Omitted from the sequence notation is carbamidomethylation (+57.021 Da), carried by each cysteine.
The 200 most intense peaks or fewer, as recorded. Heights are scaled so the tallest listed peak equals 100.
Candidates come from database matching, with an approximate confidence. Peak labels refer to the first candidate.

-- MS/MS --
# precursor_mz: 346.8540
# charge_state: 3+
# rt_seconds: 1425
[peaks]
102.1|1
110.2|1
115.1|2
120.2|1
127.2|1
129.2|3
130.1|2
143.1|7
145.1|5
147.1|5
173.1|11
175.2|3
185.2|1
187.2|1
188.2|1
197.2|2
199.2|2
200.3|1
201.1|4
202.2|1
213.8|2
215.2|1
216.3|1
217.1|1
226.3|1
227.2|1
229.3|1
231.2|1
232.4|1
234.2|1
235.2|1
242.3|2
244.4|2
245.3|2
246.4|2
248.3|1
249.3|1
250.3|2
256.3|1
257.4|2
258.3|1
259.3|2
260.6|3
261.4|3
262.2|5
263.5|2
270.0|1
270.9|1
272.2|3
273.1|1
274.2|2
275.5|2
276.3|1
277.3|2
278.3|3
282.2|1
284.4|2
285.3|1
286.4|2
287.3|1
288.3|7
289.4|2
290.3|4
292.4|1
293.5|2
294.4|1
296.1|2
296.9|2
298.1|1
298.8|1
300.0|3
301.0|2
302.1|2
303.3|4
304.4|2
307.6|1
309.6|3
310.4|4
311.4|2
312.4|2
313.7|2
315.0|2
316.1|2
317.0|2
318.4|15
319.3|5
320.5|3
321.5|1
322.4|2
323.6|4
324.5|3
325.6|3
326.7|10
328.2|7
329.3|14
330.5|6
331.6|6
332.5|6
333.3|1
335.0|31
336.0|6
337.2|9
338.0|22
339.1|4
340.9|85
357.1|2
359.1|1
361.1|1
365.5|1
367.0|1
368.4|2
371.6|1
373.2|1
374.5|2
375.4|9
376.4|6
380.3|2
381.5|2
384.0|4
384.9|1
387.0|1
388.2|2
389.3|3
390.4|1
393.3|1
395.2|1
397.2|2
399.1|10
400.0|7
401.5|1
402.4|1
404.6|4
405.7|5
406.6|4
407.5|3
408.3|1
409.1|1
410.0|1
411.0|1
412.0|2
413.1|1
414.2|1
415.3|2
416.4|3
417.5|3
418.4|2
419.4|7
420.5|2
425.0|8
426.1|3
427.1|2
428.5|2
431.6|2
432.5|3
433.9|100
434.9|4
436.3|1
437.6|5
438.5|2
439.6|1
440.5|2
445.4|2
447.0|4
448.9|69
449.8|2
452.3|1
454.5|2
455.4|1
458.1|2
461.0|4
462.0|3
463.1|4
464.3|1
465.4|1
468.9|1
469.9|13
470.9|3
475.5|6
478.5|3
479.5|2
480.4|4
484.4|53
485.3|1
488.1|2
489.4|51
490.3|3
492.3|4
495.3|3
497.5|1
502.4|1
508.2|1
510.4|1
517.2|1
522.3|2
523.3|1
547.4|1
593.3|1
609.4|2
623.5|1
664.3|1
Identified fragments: 375.4 y3+ +IDK, 433.9 y7++, 484.4 y8++ +T, 173.1 b2+ +AT, 416.4 b4+ +DK, 425.0 y7-H2O++, 340.9 prec-H2O+++
Hits:
#1 ATDKTFIDK (very strong, 99%)
Modified residues: none; Formula: C46H75N11O16; Monoisotopic mass: 1037.5393 Da; Matched intensity: 29%; Cleavages seen: 4 of 8; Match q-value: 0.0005; Source protein: Myosin heavy chain, non-muscle (CGI_10008717, K1QXX7); Residues: 313-321; Residues whose order the peaks leave open: D3-K4, T5-F6, I7-K9

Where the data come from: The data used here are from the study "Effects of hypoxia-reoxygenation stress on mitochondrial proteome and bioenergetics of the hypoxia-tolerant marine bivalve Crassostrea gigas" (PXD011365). The sample under study is from Magallana gigas. Sample conditions: material: gill mitochondria; extract: phosphoprotein-enriched mitochondrial proteins. Digested with trypsin. The experiment used CID for fragmentation. Fragment tolerance: 0.5 m/z.